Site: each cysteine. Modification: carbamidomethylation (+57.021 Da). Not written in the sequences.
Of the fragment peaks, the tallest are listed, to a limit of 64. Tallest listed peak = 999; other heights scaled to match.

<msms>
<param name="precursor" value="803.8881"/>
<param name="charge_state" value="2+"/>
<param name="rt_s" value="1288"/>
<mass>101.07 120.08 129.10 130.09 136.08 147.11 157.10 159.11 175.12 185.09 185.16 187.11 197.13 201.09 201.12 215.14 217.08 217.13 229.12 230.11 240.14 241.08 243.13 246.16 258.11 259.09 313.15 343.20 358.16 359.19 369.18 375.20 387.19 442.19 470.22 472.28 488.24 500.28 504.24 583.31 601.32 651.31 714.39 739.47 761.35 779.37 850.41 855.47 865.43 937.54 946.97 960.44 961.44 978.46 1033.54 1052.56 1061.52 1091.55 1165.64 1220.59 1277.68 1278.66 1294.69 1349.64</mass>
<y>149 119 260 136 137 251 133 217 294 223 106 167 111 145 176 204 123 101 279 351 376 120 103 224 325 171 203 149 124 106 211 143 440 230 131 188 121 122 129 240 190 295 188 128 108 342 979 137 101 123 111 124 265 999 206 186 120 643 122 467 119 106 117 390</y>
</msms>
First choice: ASVEELQAQFEEAR [almost certain]
Mods: none; Theoretical neutral mass: 1605.7635 Da; Precursor mass error: -1.1 ppm; Bond coverage: 11 of 13; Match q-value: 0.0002; Precursor neutral mass: 1605.762 Da; Residues whose order the peaks leave open: A1-V3
Peak identities: 175.12 y1, 246.16 y2, 375.20 y3, 504.24 y4, 651.31 y5, 779.37 y6, 850.41 y7, 978.46 y8, 1091.55 y9, 1220.59 y10, 1349.64 y11, 387.19 b4, 761.35 y6-18, 961.44 y8-17, 240.14 b3-18, 369.18 b4-18, 359.19 a4, 159.11 internal SV-28, 187.11 internal SV, 201.09 internal EA, 201.12 internal VE-28, 215.14 internal EL-28, 229.12 internal VE, 241.08 internal EE-18, 243.13 internal EL, 259.09 internal EE, 358.16 internal VEE, 101.07 immonium Q, 120.08 immonium F

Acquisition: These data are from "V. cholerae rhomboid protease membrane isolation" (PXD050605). The sample is from Vibrio cholerae O1 biovar El Tor str. N16961. Experimental condition: strain: N16961; material: membrane fraction; fraction: gel band 10. Proteolysis: trypsin. The experiment used Orbitrap Fusion Lumos as its mass spectrometer.